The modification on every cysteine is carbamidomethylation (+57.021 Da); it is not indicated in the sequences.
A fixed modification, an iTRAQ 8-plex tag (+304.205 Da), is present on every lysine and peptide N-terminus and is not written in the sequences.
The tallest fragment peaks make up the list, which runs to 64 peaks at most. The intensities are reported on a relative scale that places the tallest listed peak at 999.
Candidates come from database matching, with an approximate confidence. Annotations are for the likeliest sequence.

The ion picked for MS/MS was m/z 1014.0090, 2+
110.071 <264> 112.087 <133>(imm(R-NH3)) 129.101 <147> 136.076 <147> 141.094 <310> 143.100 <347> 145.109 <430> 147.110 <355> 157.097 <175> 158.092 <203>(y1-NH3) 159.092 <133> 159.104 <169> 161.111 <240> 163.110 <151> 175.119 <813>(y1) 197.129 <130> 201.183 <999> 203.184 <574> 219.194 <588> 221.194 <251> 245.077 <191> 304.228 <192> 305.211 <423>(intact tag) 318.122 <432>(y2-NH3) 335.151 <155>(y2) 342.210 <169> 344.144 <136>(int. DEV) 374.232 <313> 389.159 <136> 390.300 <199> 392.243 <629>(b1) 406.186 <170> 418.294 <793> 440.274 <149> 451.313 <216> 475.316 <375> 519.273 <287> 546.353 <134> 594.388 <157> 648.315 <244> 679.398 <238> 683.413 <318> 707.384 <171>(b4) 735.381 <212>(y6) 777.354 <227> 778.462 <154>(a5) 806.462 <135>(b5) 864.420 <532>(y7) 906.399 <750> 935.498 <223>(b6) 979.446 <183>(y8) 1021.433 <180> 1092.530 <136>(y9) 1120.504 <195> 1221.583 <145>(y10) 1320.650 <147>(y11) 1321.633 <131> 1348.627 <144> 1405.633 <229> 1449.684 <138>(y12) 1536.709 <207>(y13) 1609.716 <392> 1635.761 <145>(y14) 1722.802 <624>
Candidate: SVSEVEIDEVLTSCR
Assignment confidence: almost certain
Close rivals: -
Mods: only the fixed ones | Molecular formula: C77[13C]7H143N22[15N]O32S | Monoisotopic mass: 2026.0195 Da | Precursor mass error: -7.9 ppm | Backbone bonds with an ion: 11 of 14 | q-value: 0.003 | Protein match: Xaa-Pro aminopeptidase (PHATRDRAFT_11174, B7FVG8) | Residues: 353-367 | Organism: Phaeodactylum tricornutum | Order not fixed by the main ion series: V10-S13
Another precursor seems to contribute: LGFGVEVDEEEIACR, 2+, precursor 1014.01. Ions: 406.186 = y3, 475.316 = b2, 519.273 = y4, 648.315 = y5, 777.354 = y6, 906.399 = y7, 1609.716 = y14

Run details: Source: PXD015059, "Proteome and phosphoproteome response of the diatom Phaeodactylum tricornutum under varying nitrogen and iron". The sample is from Phaeodactylum tricornutum. Trypsin digestion, iTRAQ 8-plex labelling, fractionation, IMAC phosphopeptide enrichment for phospho runs, LC-MS/MS on LTQ Orbitrap Velos or Velos Pro. Sample details: material: cells. The sample was digested using trypsin. Data were collected on LTQ Orbitrap Velos.